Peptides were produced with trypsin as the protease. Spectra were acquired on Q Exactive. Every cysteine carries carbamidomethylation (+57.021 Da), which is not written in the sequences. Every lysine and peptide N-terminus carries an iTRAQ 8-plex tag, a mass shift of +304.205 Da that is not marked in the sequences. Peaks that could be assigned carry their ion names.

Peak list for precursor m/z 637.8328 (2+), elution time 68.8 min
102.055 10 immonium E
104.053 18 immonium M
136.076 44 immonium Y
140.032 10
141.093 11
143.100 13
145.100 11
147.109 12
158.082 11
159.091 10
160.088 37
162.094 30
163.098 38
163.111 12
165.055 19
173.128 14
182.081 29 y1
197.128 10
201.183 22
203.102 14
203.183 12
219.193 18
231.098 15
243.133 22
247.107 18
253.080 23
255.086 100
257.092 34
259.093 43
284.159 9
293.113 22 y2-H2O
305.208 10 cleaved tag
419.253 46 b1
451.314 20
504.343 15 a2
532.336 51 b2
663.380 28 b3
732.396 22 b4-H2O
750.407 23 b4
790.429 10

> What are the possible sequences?
* NLMSLTEY	98%